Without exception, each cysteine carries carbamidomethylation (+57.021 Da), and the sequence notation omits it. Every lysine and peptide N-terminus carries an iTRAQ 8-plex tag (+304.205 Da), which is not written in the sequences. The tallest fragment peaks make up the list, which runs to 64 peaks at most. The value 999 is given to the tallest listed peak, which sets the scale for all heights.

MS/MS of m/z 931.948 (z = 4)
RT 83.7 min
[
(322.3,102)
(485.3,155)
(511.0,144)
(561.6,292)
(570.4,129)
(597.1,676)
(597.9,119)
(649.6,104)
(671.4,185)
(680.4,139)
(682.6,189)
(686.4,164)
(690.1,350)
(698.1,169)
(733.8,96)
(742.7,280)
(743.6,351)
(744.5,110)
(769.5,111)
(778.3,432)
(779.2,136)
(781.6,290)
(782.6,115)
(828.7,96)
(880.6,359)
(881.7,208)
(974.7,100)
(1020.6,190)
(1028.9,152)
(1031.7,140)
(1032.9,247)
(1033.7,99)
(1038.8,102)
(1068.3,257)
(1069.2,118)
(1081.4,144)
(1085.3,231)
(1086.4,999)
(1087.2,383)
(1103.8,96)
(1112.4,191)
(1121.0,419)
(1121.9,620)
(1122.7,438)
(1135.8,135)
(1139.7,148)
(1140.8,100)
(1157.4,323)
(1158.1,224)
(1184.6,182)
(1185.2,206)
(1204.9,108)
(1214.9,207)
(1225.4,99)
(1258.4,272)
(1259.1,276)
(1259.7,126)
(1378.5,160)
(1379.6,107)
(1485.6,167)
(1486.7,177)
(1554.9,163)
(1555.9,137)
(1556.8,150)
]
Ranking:
- YTIVVSATASDAAPLQYLAP(+15.99)YSGCSM(+15.99)GEYFR - 0.65
- none of these - 0.35
Observed mass: 3723.763 Da
Peak labels:
[
(322.3,102) "y2"
(485.3,155) "y3"
(511.0,144) "unassigned"
(561.6,292) "unassigned"
(570.4,129) "unassigned"
(597.1,676) "unassigned"
(597.9,119) "unassigned"
(649.6,104) "unassigned"
(671.4,185) "y5"
(680.4,139) "unassigned"
(682.6,189) "b3"
(686.4,164) "unassigned"
(690.1,350) "unassigned"
(698.1,169) "unassigned"
(733.8,96) "unassigned"
(742.7,280) "unassigned"
(743.6,351) "y12^2+"
(744.5,110) "unassigned"
(769.5,111) "unassigned"
(778.3,432) "b13^2+"
(779.2,136) "unassigned"
(781.6,290) "b4"
(782.6,115) "b4 isotope"
(828.7,96) "unassigned"
(880.6,359) "b5"
(881.7,208) "b5 isotope"
(974.7,100) "unassigned"
(1020.6,190) "unassigned"
(1028.9,152) "unassigned"
(1031.7,140) "unassigned"
(1032.9,247) "unassigned"
(1033.7,99) "unassigned"
(1038.8,102) "b7"
(1068.3,257) "unassigned"
(1069.2,118) "unassigned"
(1081.4,144) "unassigned"
(1085.3,231) "b18^2+"
(1086.4,999) "y18^2+"
(1087.2,383) "unassigned"
(1103.8,96) "unassigned"
(1112.4,191) "unassigned"
(1121.0,419) "b19^2+"
(1121.9,620) "y19^2+"
(1122.7,438) "unassigned"
(1135.8,135) "unassigned"
(1139.7,148) "b8"
(1140.8,100) "b8 isotope"
(1157.4,323) "y20^2+"
(1158.1,224) "unassigned"
(1184.6,182) "unassigned"
(1185.2,206) "unassigned"
(1204.9,108) "unassigned"
(1214.9,207) "y21^2+"
(1225.4,99) "unassigned"
(1258.4,272) "y22^2+"
(1259.1,276) "b21^2+"
(1259.7,126) "unassigned"
(1378.5,160) "unassigned"
(1379.6,107) "unassigned"
(1485.6,167) "y12"
(1486.7,177) "y12 isotope"
(1554.9,163) "b13"
(1555.9,137) "b13 isotope"
(1556.8,150) "unassigned"
]

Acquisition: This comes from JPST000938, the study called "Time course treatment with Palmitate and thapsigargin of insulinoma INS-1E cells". The biological material was derived from Rattus rattus. The proteins were cleaved with trypsin. The spectra come from LTQ Orbitrap Velos, and fragmentation was by CID. Low-resolution MS/MS; allow 0.5 m/z on fragment masses.